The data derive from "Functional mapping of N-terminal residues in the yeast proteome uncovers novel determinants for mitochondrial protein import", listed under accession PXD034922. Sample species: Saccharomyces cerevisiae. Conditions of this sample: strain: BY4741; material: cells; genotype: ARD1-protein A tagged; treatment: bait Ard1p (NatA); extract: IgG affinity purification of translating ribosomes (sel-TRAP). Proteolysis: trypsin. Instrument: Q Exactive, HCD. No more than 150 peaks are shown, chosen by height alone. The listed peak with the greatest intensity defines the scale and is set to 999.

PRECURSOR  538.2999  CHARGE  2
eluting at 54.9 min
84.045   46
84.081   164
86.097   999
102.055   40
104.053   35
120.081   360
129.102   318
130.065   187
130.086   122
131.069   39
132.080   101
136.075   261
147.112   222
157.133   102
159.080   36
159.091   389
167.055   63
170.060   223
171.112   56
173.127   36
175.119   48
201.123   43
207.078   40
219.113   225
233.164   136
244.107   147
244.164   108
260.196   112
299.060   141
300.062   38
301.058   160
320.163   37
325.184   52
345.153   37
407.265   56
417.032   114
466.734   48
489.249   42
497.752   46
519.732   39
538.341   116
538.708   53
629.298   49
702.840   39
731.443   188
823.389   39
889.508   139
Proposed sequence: WGTPNIFIK
ID confidence: 99%
Competing matches: none
Mods: none
Molecular formula: C53H78N12O12
Share of listed intensity explained: 54%
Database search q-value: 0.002
Organism: Saccharomyces cerevisiae
Peptide ends: one end was not made by the enzyme
Fragment assignments:
  84.081 imm(K-NH3)
  86.097 imm(L/I)
  120.081 imm(F)
  129.102 y1-H2O
  130.086 y1-NH3
  147.112 y1
  159.091 imm(W)
  244.107 b2
  260.196 y2
  325.184 internal-PNI
  345.153 b3
  407.265 y3
  731.443 y6
  889.508 y8